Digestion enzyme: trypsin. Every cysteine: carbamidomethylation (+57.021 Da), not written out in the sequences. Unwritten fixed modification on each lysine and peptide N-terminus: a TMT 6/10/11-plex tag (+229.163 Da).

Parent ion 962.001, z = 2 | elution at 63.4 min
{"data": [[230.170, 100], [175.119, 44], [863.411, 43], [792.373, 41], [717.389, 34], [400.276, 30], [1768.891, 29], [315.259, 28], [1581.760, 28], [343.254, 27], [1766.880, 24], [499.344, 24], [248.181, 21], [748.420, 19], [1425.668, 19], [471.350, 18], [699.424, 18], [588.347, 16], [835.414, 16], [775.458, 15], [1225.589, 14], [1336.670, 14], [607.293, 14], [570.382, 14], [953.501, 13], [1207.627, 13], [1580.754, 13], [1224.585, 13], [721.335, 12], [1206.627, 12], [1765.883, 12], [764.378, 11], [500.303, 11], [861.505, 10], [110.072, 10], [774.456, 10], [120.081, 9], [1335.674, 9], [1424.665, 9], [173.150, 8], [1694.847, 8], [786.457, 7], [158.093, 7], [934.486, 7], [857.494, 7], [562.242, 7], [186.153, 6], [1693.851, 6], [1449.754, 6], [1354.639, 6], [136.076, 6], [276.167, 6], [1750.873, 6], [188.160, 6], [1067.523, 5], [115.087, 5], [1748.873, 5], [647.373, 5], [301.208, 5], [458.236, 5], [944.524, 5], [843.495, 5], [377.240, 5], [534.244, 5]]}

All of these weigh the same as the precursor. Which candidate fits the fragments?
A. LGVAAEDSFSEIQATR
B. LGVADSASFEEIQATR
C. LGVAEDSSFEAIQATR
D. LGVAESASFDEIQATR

LGVAESASFDEIQATR, option D. The matched b and y ions number 13 for A, 13 for B, 13 for C and 17 for D.

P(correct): 0.99
Ions assigned: {"230.170": "intact tag", "175.119": "y(1)", "717.389": "y(6)", "400.276": "b(2)", "315.259": "a(1)", "343.254": "b(1)", "499.344": "b(3)", "471.350": "a(3)", "699.424": "b(5)", "588.347": "y(5)", "1225.589": "y(11) iso1", "1336.670": "b(11) iso1", "570.382": "b(4)", "1207.627": "b(10) iso1", "1580.754": "y(15)", "1224.585": "y(11)", "1206.627": "b(10)", "120.081": "Imm-F", "1335.674": "b(11)", "1424.665": "y(13)", "786.457": "b(6)", "158.093": "y(1)-NH3", "857.494": "b(7)", "276.167": "y(2)", "458.236": "y(4)-NH3", "944.524": "b(8)"}